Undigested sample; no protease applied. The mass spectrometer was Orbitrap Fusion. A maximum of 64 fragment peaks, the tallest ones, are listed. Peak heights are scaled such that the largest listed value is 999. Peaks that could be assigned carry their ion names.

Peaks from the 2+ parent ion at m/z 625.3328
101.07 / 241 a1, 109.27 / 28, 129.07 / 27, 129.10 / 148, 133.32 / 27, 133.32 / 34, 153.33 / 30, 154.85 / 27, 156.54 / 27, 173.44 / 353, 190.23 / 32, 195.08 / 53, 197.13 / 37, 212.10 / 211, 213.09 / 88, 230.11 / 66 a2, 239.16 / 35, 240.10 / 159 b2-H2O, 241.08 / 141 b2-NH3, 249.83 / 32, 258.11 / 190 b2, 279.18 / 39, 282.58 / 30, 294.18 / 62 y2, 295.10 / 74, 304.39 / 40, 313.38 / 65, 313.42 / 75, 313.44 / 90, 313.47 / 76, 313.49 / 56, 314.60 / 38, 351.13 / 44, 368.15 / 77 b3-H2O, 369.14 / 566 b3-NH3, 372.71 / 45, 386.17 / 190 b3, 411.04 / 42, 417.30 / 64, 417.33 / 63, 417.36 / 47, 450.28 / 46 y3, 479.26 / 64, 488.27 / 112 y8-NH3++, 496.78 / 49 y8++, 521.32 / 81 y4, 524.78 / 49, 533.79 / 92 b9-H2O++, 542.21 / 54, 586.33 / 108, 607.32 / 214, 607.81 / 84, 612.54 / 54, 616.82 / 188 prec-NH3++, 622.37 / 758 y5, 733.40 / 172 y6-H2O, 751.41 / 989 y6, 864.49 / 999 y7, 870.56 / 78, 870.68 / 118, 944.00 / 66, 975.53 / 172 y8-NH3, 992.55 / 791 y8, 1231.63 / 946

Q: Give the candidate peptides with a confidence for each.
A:
  QEQLETARKF 99%

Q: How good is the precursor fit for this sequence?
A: Theory gives m/z 625.3304; the error is then +3.8 ppm.